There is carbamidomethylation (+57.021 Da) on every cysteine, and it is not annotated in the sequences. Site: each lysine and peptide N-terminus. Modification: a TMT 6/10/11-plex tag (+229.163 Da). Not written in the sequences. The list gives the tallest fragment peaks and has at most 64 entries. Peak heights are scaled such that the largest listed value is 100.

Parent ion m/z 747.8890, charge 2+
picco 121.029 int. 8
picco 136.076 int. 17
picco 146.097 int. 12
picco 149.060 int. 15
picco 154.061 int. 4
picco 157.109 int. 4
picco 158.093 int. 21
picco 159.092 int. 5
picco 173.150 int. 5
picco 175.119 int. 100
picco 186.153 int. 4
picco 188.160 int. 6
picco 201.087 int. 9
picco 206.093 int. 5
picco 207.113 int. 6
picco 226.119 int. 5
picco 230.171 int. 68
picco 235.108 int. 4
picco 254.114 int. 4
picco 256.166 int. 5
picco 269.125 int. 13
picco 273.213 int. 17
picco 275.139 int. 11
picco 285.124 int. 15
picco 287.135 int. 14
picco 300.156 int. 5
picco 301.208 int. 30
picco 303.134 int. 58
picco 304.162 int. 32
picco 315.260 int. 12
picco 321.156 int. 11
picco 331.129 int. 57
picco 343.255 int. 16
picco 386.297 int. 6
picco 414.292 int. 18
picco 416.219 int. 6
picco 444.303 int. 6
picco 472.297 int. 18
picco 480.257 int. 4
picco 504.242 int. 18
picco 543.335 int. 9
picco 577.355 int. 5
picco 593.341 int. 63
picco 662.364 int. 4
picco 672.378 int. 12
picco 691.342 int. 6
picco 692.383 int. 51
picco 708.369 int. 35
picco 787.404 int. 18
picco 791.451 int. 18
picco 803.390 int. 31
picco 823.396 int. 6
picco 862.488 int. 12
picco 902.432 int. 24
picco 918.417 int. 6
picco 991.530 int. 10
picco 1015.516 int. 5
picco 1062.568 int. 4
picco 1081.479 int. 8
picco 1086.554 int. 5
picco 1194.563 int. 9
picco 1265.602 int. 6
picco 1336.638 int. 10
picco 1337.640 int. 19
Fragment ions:
ion	m/z
y1	175.12
y2	304.16
y4	504.24
y7	803.39
y8	918.42
y9	1081.48
y10	1194.56
b1	301.21
b2	414.29
b3	577.36
b4	692.38
b5	791.45
b6	862.49
b7	991.53
b8	1062.57
y1-18	157.11
y1-17	158.09
y2-17	287.14
a1	273.21
a2	386.30
int(AE)	201.09
int(VAE)	300.16
immonium Y	136.08
intact tag	230.17
Peptide: ALYDVAEAEER [99%]
Modified residues: only the fixed ones | Formula: C62[13C]4H104N15[15N]O23 | Monoisotopic mass: 1493.7565 Da | Mass error: +4.7 ppm | Intensity explained: 49% | Source protein: Metabotropic glutamate receptor 5 (Grm5, Q3UVX5) | Location: 995-1005 | Order not shown by the fragments: none
Looks chimeric with: LEAENNLAAYR/2 at m/z 746.90, with b2 472.30, y4 480.26, b3 543.34, y5 593.34, b4 672.38

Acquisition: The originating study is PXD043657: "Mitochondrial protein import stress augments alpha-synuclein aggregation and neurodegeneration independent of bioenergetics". Species: Mus musculus. Sample conditions: material: spinal cord, Triton X-100 insoluble fraction; extract: 0.5% Triton X-100 insoluble fraction. Cleavage enzyme: trypsin. Instrument | Orbitrap Fusion Lumos.